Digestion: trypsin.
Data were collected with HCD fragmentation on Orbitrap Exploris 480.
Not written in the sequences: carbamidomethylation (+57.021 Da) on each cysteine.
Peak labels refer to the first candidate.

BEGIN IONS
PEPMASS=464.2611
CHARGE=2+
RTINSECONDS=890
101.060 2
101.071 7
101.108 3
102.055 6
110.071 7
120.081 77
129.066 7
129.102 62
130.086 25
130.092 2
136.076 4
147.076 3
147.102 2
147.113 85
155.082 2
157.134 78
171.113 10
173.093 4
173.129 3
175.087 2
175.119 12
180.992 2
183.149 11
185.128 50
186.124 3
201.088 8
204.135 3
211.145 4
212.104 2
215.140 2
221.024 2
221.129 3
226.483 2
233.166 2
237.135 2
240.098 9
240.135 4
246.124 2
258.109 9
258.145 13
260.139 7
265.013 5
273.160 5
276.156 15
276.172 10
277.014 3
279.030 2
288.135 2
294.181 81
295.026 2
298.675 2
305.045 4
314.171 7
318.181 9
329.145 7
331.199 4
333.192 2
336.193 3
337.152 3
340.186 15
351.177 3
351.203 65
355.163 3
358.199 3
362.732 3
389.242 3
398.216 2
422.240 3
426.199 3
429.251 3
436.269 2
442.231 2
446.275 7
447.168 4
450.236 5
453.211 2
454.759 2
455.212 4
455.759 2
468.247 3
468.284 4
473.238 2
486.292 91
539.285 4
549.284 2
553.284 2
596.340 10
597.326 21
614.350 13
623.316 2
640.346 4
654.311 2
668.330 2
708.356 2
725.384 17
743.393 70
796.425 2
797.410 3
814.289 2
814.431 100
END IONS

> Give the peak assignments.
147.113 y1 +K, 276.156 y2 +E, 389.242 y3 +I, 486.292 y4 +P, 614.350 y5 +Q, 743.393 y6 +E, 814.431 y7 +A, 185.128 b2 +LA, 314.171 b3 +E, 442.231 b4 +Q, 539.285 b5 +P, 129.102 y1-H2O, 130.086 y1-NH3, 258.145 y2-H2O, 468.284 y4-H2O, 596.340 y5-H2O, 597.326 y5-NH3, 298.675 y5-H2O²⁺, 725.384 y6-H2O, 796.425 y7-H2O, 797.410 y7-NH3, 157.134 a2, 173.093 int AE-CO, 183.149 int PI-CO, 201.088 int AE, 211.145 int PI, 240.098 int EQ-H2O, 258.109 int EQ, 329.145 int AEQ, 337.152 int EQP-H2O, 340.186 int PIE, 355.163 int EQP, 426.199 int AEQP, 468.247 int EQPI, 101.071 immonium Q, 101.108 immonium K, 102.055 immonium E

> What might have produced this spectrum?
LAEQPIEK (confident, 99%)